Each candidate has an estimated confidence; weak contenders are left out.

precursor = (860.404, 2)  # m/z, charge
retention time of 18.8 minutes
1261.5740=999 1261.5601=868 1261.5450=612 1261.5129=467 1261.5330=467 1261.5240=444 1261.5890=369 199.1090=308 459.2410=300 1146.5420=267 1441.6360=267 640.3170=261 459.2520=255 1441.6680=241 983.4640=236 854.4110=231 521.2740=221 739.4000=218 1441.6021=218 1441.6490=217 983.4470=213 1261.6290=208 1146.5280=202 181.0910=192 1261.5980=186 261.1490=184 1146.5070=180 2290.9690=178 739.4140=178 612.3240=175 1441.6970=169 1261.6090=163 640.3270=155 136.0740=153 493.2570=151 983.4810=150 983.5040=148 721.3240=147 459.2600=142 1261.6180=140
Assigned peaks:
| m/z | ion |
|---|---|
| 1261.5450 | b10 |
| 459.2410 | y4 |
| 1441.6360 | b12-H2O |
| 640.3170 | b5 |
| 983.4640 | b8 |
| 854.4110 | b7 |
| 739.4000 | b6 |
| 1146.5280 | b9 |
| 261.1490 | y2 |
| 136.0740 | imm(Y) |
| 493.2570 | b4 |
| 721.3240 | b12-H2O²⁺ |
Best hit: IQNHFVDEYDPTIE
Confidence: 99%
Chemical formula: C77H110N18O27; Calculated monoisotopic mass: 1718.7788 Da; Intensity explained: 27%; Cleavages seen: 8 of 13; Measured neutral mass: 1718.793 Da

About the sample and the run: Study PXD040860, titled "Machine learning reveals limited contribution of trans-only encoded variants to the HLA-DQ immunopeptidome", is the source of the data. Source organism: Homo sapiens. Conditions of this sample: run type: fraction series; strain: IHW09004; material: HLA-homozygous B lymphoblastoid cells; medium: RPMI with 15% fetal bovine serum and sodium pyruvate; extract: HLA-DQ-bound peptides (SPVL3 antibody affinity eluate); fraction: RP-HPLC fraction 21. The workflow contained no protease digestion step. Spectra from TripleTOF 5600.